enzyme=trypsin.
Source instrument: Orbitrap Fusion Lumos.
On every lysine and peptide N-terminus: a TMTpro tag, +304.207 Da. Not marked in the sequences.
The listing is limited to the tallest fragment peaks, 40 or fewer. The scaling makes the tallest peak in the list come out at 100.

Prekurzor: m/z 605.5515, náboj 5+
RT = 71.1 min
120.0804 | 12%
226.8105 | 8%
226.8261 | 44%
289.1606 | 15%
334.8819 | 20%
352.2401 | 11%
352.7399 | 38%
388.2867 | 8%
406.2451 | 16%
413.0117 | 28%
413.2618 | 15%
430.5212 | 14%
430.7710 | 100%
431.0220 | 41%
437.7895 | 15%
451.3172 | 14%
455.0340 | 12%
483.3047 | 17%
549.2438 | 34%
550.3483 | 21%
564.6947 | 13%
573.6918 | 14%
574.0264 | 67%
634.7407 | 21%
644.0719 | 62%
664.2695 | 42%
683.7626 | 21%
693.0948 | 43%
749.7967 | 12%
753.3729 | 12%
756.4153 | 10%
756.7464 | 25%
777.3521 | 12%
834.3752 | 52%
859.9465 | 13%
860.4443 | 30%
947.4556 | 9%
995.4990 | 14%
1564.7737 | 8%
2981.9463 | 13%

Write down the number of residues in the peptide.
19 residues long.

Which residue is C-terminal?
It is arginine (R).

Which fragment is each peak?
289.1606 y3+ +GGR; 549.2438 y5+ +ME; 664.2695 y6+ +D; 777.3521 y7+ +I; 834.3752 y8+ +G; 947.4556 y9+ +I; 437.7895 b2++ +HK; 334.8819 b3+++ +Q; 406.2451 b5+++ +VD; 550.3483 b6+++ +K; 574.0264 b7+++ +A; 644.0719 b9+++ +PL; 693.0948 b10+++ +F; 749.7967 b12+++ +IG; 120.0804 imm F

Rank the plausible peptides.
{"HKQVDKAPLFIGIDMEGGR": 0.99}

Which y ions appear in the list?
y3, y5, y6, y7, y8 and y9.

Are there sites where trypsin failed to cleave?
The missed-cleavage count is 2, with no cut after K2 and K6.

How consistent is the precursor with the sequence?
From the calculated m/z, 605.5514, an error of +0.1 ppm follows.